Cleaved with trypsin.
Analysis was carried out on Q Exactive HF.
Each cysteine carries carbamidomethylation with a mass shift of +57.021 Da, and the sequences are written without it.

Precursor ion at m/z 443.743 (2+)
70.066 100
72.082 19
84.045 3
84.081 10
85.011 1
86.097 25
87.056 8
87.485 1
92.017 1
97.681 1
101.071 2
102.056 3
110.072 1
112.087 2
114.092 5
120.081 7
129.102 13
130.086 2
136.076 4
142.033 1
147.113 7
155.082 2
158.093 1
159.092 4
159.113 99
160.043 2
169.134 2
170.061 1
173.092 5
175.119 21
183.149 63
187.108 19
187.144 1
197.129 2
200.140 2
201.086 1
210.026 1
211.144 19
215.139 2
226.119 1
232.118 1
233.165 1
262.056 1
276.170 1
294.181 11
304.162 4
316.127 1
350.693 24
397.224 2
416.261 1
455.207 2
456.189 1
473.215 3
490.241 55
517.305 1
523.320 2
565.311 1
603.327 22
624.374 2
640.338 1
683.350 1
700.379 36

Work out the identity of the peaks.
m/z 175.119: y1 +R
m/z 304.162: y2 +E
m/z 490.241: y3 +W
m/z 603.327: y4 +I
m/z 700.379: y5 +P
m/z 350.693: y5²⁺
m/z 187.108: b2 +SV
m/z 158.093: y1-NH3
m/z 473.215: y3-NH3
m/z 683.350: y5-NH3
m/z 565.311: b5-H2O
m/z 159.113: a2
m/z 169.134: VP-CO internal
m/z 183.149: PI-CO internal
m/z 197.129: VP internal
m/z 211.144: PI internal
m/z 316.127: WE internal
m/z 397.224: PIW internal
m/z 70.066: Imm-P
m/z 72.082: Imm-V
m/z 84.045: Imm-E-H2O
m/z 86.097: Imm-L/I
m/z 102.056: Imm-E
m/z 112.087: Imm-R-NH3
m/z 159.092: Imm-W

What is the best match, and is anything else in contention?
- SVPIWER: 0.99

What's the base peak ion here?
It is Imm-P at m/z 70.066: the immonium ion of proline.

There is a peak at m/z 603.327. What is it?
Ion: y4. m/z: 603.327. Corresponds to the last 4 residues (IWER), charge 1+.

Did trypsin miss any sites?
None present.

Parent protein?
Sulfotransferase 2A1 (SULT2A1, Q06520), residues 68 to 74 (shared; other genes: 1).